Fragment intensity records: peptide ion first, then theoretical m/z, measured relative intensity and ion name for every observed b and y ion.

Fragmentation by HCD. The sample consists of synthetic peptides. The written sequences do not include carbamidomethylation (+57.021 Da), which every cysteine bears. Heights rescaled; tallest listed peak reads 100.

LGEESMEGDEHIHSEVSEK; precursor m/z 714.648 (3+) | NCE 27
147.113|4 "y1", 171.113|22 "b2", 276.155|2 "y2",
300.155|19 "b3", 363.187|8 "y3", 408.198|3 "y7 2+",
429.198|12 "b4", 462.256|5 "y4", 464.740|2 "y8 2+",
516.230|3 "b5", 533.270|5 "y9 2+", 591.298|2 "y5",
597.791|11 "y10 2+", 607.735|2 "b11 2+", 647.271|3 "b6",
655.305|2 "y11 2+", 678.330|10 "y6", 683.815|46 "y12 2+",
732.807|2 "b13 2+", 748.337|47 "y13 2+", 776.313|2 "b7",
813.857|47 "y14 2+", 815.389|16 "y7", 840.844|1 "b15 2+",
857.373|100 "y15 2+", 890.378|1 "b16 2+", 921.894|55 "y16 2+",
928.473|5 "y8", 948.362|1 "b9", 986.415|23 "y17 2+",
998.415|2 "b18 2+", 1014.926|78 "y18 2+", 1065.532|3 "y9",
1194.575|2 "y10", 1214.463|2 "b11", 1366.623|3 "y12"

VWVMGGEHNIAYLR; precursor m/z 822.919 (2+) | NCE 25
175.119|22 "y1", 286.155|70 "b2", 385.223|41 "b3",
451.266|8 "y3", 522.303|7 "y4", 565.291|18 "y10 2+",
630.811|52 "y11 2+", 680.346|100 "y12 2+", 749.430|19 "y6",
773.385|39 "y13 2+", 886.489|27 "y7", 896.408|17 "b8",
1015.532|7 "y8", 1072.553|19 "y9", 1123.535|16 "b10",
1129.575|48 "y10", 1260.615|59 "y11", 1359.684|25 "y12"

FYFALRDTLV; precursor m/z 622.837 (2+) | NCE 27
118.086|6 "y1", 231.170|6 "y2", 311.139|36 "b2",
458.207|8 "b3", 467.771|3 "y8 2+", 507.756|7 "b8 2+",
529.245|3 "b4", 564.298|2 "b9 2+", 603.346|9 "y5",
716.430|15 "y6", 787.467|34 "y7", 798.430|3 "b6",
913.457|3 "b7", 934.536|100 "y8", 1014.504|25 "b8",
1097.599|9 "y9", 1127.588|15 "b9"

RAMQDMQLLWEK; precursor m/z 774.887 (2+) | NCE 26
147.113|25 "y1", 276.155|31 "y2", 431.189|8 "b7 2+",
462.235|56 "y3", 487.731|25 "b8 2+", 544.273|18 "b9 2+",
575.319|18 "y4", 602.271|30 "b5", 637.313|17 "b10 2+",
688.403|9 "y5", 701.834|4 "b11 2+", 861.371|21 "b7",
947.502|19 "y7", 974.455|43 "b8", 1087.539|100 "b9",
1273.618|40 "b10", 1402.661|28 "b11"

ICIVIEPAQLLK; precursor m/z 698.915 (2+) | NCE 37
147.113|5 "y1", 260.197|5 "y2", 274.122|100 "b2",
373.281|8 "y3", 387.206|24 "b3", 486.274|5 "b4",
501.340|6 "y4", 572.377|3 "y5", 669.429|44 "y6",
798.472|9 "y7", 911.556|12 "y8", 1010.624|12 "y9",
1123.708|6 "y10"

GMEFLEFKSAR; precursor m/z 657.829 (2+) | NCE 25
175.119|12 "y1", 189.069|44 "b2", 246.156|8 "y2",
318.112|57 "b3", 333.188|36 "y3", 369.201|2 "y6 2+",
425.743|14 "y7 2+", 461.283|28 "y4", 465.180|30 "b4",
499.277|74 "y8 2+", 563.798|80 "y9 2+", 578.264|19 "b5",
608.352|65 "y5", 629.318|14 "y10 2+", 707.307|14 "b6",
737.394|100 "y6", 850.478|68 "y7", 854.375|9 "b7",
982.470|2 "b8", 997.547|39 "y8", 1069.502|3 "b9",
1126.589|25 "y9", 1140.539|3 "b10"

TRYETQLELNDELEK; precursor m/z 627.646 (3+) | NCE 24
147.113|9 "y1", 258.156|5 "b2", 276.155|8 "y2",
317.158|8 "y5 2+", 326.158|9 "b5 2+", 374.180|4 "y6 2+",
389.239|8 "y3", 390.188|24 "b6 2+", 430.722|13 "y7 2+",
446.730|37 "b7 2+", 495.243|4 "y8 2+", 511.251|31 "b8 2+",
518.282|8 "y4", 550.262|21 "b4", 551.785|13 "y9 2+",
567.793|7 "b9 2+", 615.814|3 "y10 2+", 633.309|33 "y5",
651.310|23 "b5", 666.338|1 "y11 2+", 746.849|3 "b12 2+",
747.352|85 "y6", 779.368|99 "b6", 803.391|3 "b13 2+",
860.436|100 "y7", 892.452|37 "b7", 989.479|76 "y8",
1021.495|47 "b8", 1102.563|32 "y9", 1134.579|4 "b9"

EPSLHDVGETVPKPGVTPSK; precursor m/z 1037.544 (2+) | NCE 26
331.198|40 "y3", 432.245|23 "y4", 564.278|19 "b5",
679.305|15 "b6", 685.388|66 "y7", 778.373|26 "b7",
824.439|62 "y16 2+", 880.981|22 "y17 2+", 910.536|100 "y9",
924.497|36 "y18 2+", 964.492|23 "b19 2+", 973.023|79 "y19 2+",
1009.604|17 "y10", 1110.652|26 "y11", 1164.553|27 "b11",
1296.716|62 "y13", 1389.701|11 "b13", 1395.784|25 "y14",
1510.811|35 "y15", 1642.844|10 "b16", 1647.870|14 "y16",
1743.891|10 "b17"